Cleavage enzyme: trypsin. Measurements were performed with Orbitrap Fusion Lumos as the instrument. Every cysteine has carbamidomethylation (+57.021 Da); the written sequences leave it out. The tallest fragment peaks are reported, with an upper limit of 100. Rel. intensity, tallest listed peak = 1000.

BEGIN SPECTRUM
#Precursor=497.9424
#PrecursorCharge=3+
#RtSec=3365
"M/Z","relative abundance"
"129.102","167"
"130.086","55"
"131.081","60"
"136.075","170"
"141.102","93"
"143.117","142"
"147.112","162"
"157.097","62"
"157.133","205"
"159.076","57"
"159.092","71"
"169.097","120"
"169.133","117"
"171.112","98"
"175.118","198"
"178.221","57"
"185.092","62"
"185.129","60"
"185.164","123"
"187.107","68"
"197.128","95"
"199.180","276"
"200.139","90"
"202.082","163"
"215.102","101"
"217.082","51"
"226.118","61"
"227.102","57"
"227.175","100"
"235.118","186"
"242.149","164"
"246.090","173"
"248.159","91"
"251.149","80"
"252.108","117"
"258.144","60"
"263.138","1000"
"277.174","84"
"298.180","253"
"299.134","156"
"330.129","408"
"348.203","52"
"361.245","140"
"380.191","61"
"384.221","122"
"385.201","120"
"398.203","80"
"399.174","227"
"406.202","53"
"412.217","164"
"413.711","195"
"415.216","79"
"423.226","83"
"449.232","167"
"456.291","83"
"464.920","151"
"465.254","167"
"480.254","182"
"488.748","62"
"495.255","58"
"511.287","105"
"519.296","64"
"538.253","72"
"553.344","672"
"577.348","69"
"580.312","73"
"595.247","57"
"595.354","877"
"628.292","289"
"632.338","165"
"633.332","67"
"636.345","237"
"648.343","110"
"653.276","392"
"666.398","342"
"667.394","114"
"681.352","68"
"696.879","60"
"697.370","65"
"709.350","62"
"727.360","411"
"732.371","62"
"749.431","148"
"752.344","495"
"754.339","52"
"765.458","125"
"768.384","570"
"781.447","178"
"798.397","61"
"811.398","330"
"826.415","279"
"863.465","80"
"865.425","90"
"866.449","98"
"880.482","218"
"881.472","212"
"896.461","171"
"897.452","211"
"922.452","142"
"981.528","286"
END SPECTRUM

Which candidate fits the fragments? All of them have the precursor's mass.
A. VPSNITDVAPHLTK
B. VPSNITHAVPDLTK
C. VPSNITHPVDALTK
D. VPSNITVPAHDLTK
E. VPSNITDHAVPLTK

Selected: A, VPSNITDVAPHLTK. Matching b and y ions: 17 for A, 10 for B, 10 for C, 10 for D and 12 for E.

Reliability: 99%
Annotation: [(595.35, "y5"), (727.36, "b7"), (666.40, "y6"), (628.29, "internal-PSNITD"), (981.53, "y9"), (826.42, "b8"), (298.18, "y5 2+"), (880.48, "y8"), (897.45, "b9"), (129.10, "y1-H2O"), (465.25, "y13 3+ M+1"), (412.22, "internal-PSNI"), (147.11, "y1"), (299.13, "internal-PSN"), (464.92, "y13 3+"), (361.25, "y3"), (765.46, "y7"), (169.13, "a2"), (648.34, "y12 2+"), (511.29, "b5"), (197.13, "b2"), (248.16, "y2"), (398.20, "b4"), (863.47, "y8-NH3"), (577.35, "y5-H2O"), (709.35, "b7-H2O"), (380.19, "b4-H2O"), (696.88, "y13 2+"), (130.09, "y1-NH3"), (348.20, "internal-PHL")]
Apparently also in the isolation window: VDDLPPALR [z=2] - y1 175.12, b2 215.10, b3 330.13, y4 456.29, y5 553.34, y7 781.45